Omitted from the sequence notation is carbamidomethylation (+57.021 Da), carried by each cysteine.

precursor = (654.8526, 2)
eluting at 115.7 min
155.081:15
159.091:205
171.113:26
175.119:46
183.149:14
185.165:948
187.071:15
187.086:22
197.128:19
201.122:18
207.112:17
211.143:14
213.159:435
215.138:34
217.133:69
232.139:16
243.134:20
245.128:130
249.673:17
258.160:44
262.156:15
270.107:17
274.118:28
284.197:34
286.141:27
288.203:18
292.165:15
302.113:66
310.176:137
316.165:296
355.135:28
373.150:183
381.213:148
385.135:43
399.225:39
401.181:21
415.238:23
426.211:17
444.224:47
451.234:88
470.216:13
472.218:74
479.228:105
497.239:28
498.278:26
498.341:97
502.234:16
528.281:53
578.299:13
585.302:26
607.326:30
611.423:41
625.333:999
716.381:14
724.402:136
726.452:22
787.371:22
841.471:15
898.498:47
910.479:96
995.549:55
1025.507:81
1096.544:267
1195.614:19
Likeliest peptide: LVADWVPFAYK
ID confidence: confident
Other candidates: -
Calculated mass: 1307.6914 Da | Explained intensity: 82% | Protein's organism: Ruegeria pomeroyi | Measured neutral mass: 1307.691 Da
Peak assignments:
625.333 y(5)
185.165 a(2)
213.159 b(2)
316.165 internal PFA
1096.544 y(9)
159.091 imm W
373.150 internal ADW
381.213 y(3)
310.176 y(2)
724.402 y(6)
245.128 internal PF
479.228 internal PFAY
910.479 y(7)
1025.507 y(8)
472.218 internal VADW
217.133 internal PF-CO
302.113 internal DW
528.281 y(4)
399.225 b(4)
284.197 b(3)
274.118 internal DW-CO
286.141 internal VAD
585.302 b(5)
171.113 internal VA
401.181 internal DWV
197.128 internal VP
1195.614 y(10)
292.165 y(2)-H2O
187.071 internal AD

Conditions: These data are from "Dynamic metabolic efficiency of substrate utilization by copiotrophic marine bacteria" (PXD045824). Species listed for the study: Alteromonas macleodii and Ruegeria pomeroyi DSS-3. The sample: strain: DSS-3; material: cells; medium: acetate. The protease used was trypsin. MS/MS acquired on Orbitrap Fusion.